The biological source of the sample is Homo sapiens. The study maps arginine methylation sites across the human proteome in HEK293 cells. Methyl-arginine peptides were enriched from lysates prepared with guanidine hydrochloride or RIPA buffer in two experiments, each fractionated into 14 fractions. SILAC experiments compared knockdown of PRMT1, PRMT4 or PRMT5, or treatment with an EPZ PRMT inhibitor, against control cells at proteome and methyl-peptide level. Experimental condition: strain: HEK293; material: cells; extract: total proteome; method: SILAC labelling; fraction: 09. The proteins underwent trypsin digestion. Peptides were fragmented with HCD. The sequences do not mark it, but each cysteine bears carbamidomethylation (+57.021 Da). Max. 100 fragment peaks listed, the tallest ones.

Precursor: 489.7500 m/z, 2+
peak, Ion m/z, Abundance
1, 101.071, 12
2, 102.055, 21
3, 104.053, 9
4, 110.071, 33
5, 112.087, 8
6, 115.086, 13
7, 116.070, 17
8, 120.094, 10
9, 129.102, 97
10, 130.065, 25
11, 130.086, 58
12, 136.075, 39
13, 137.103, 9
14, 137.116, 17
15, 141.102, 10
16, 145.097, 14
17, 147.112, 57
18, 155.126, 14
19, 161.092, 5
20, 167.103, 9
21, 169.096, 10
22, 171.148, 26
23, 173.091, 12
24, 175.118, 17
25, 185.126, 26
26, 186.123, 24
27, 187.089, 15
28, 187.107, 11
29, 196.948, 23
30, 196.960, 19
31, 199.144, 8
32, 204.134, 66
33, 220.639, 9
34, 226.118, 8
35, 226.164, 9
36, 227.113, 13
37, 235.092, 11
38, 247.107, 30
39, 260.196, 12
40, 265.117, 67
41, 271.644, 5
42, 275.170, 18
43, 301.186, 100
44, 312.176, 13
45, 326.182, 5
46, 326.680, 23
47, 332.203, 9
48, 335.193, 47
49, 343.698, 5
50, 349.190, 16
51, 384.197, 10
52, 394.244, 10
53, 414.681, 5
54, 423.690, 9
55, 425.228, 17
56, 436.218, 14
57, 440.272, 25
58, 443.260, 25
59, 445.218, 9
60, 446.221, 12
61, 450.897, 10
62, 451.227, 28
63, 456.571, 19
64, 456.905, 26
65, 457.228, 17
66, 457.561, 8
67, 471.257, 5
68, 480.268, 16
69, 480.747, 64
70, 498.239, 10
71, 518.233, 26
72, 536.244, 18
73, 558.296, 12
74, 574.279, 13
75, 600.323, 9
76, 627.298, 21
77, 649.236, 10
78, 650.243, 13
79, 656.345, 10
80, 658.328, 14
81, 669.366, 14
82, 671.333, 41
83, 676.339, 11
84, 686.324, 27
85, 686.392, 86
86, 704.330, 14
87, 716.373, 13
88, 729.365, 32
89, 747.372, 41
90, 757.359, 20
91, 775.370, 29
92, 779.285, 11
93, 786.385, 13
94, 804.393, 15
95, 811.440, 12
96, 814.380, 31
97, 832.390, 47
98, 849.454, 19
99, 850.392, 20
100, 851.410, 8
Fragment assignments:
- 102.055: a1
- 112.087: imm. R-17
- 129.102: y1-18
- 130.086: y1-17
- 136.075: imm. Y
- 147.112: y1
- 186.123: y2-18
- 187.107: y2-17
- 204.134: y2
- 265.117: a2
- 275.170: y3
- 343.698: y7^2+
- 425.228: y8^2+
- 443.260: y5
- 480.747: precursor-18^2+
- 518.233: b4-18
- 536.244: b4
- 669.366: y7-17
- 676.339: a6
- 686.324: b6-18
- 686.392: y7
- 704.330: b6
- 747.372: a7
- 757.359: b7-18
- 775.370: b7
- 804.393: a8
- 814.380: b8-18
- 832.390: b8
- 849.454: y8
Ranked matches:
1. EYSRPAAGK	high
Modified residues: none; Mass error: -7.8 ppm; Taxon: Homo sapiens; Neutral mass: 977.485 Da; Residues the ladder does not order: S3-R4, P5-A6